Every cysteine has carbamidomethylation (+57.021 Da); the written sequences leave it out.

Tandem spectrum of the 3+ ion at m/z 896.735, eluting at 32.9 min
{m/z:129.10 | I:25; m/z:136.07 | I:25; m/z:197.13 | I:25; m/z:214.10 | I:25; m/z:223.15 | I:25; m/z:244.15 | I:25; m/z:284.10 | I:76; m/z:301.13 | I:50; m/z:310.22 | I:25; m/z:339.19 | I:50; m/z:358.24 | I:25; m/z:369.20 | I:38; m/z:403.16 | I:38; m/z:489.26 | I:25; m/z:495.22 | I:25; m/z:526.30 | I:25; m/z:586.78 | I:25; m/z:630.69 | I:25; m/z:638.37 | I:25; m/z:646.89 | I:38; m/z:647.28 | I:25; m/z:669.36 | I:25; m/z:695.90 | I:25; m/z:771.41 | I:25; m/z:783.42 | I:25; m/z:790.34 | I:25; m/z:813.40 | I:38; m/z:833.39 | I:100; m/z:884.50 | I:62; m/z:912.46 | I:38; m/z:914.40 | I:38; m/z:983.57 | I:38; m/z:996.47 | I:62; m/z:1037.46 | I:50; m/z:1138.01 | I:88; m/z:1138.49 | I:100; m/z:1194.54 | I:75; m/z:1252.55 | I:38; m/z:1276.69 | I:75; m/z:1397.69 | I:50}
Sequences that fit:
1) WNISDGFQHLDDYTYSVDDEIR (confidence 60%)
Measured neutral mass: 2687.183 Da
Fragment matches: y(7)+ 833.39, y(8)+ 996.47, y(19)++ 1138.01, y(20)++ 1194.54, b(2)+ 301.13, b(2)-NH3+ 284.10

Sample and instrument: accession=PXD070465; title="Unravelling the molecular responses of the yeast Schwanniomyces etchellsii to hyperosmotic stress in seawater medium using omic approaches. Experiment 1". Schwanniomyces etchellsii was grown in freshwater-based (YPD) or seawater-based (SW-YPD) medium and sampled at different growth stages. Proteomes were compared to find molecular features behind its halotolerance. Experimental condition: organism: Schwanniomyces etchellsii; strain: CECT 11406; material: yeast cells. Protease: trypsin. Spectrometer: TripleTOF 6600+.